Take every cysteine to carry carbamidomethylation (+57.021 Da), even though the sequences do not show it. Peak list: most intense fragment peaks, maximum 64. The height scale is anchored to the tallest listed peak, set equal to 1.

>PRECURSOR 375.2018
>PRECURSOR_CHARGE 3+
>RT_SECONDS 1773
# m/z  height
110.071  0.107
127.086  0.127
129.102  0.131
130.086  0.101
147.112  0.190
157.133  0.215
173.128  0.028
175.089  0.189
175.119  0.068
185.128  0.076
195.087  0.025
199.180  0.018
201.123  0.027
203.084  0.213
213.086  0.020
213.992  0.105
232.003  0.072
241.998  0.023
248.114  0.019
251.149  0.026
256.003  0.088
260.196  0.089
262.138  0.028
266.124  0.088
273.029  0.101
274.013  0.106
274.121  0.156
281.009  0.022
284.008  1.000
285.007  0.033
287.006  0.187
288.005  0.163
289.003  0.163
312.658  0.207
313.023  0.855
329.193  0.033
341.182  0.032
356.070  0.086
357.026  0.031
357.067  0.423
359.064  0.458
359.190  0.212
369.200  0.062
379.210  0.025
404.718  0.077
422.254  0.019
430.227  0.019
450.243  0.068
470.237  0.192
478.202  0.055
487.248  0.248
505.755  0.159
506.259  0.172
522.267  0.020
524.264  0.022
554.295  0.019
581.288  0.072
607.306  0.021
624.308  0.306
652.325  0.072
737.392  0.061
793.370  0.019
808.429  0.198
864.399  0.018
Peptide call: IAMAIHGAPDK (very high, 99%)
Formula: C49H82N14O14S
Explained intensity: 37%
Protein's organism: Homo sapiens
Precursor neutral mass: 1122.584 Da
Stretches of unproven order: none
Labelled peaks:
| m/z | ion |
|---|---|
| 147.112 | y1 |
| 262.138 | y2 |
| 359.190 | y3 |
| 430.227 | y4 |
| 487.248 | y5 |
| 624.308 | y6 |
| 312.658 | y6^2 |
| 737.392 | y7 |
| 369.200 | y7^2 |
| 808.429 | y8 |
| 404.718 | y8^2 |
| 470.237 | y9^2 |
| 505.755 | y10^2 |
| 185.128 | b2 |
| 129.102 | y1-18 |
| 130.086 | y1-17 |
| 341.182 | y3-18 |
| 157.133 | a2 |
| 266.124 | internal HGA |
| 274.121 | internal AMA |
| 379.210 | internal AIHG |
| 110.071 | immonium H |
| 506.259 | y10^2 13C |

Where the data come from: Sample from Homo sapiens. Frag. method: HCD.